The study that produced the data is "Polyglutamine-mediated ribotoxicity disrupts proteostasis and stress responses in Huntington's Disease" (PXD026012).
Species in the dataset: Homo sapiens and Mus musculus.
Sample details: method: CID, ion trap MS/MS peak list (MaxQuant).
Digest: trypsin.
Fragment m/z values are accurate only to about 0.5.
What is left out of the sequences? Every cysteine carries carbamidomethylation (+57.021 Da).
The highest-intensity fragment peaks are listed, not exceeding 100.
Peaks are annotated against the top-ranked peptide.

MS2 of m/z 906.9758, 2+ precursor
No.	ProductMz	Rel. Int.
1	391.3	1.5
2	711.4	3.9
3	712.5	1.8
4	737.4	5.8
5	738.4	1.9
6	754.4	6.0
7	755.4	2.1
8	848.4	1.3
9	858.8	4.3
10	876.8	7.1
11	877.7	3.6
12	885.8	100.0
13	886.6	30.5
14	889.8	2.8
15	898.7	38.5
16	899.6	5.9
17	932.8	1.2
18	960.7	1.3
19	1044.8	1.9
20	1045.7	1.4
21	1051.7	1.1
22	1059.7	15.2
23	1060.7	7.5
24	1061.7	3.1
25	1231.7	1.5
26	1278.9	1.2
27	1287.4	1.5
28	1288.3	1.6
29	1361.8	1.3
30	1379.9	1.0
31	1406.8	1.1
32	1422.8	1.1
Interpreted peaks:
y9+	1059.7
y9+ isotope	1060.7
b7+	754.4
b7-NH3+	737.4
b7+ isotope	755.4
b7-NH3+ isotope	738.4
y3+	391.3
b13+	1422.8
Match: [Carbamyl]-GPVREGDVLTLLESER
How sure: speculative, 35%
Next best: none in contention
Neutral mass: 1811.937 Da